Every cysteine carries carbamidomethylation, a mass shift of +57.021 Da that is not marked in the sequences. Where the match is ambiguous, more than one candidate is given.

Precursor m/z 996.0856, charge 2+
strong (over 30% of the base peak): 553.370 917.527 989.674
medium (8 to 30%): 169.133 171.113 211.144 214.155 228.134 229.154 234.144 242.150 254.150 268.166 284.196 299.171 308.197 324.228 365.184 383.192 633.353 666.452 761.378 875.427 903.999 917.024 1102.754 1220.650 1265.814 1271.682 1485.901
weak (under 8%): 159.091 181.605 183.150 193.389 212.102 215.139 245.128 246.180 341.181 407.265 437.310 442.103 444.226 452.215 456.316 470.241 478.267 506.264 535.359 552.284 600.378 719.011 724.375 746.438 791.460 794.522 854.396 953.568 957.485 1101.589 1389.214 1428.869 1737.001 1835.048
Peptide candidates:
1) FGSTLGYYLPLILPPIVK (prob. 0.99)
Mods: none | Calculated mass: 1990.1543 Da | Precursor error: +1.2 ppm | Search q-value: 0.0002 | Observed mass: 1990.157 Da | Stretches of unproven order: F1-L5, P10-I12, P15-I16, V17-K18
Annotation:
553.370 → y5
989.674 → y9
1485.901 → y13
666.452 → y6
1265.814 → y11
1102.754 → y10
229.154 → y2-NH3
308.197 → LPP internal
324.228 → LPL internal
437.310 → LPLI internal
407.265 → PPIV internal
506.264 → b5
456.316 → y4
478.267 → a5
1428.869 → y12
246.180 → y2

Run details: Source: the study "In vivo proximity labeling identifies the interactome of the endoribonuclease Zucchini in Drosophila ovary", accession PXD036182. The sample under study is from Drosophila melanogaster. Sample details: material: ovary; genotype: transgenic Zucchini-TurboID; treatment: bait: Zucchini-TurboID; extract: streptavidin-enriched biotinylated peptides. For digestion, trypsin was used. How were the spectra acquired? On Orbitrap Eclipse, using HCD.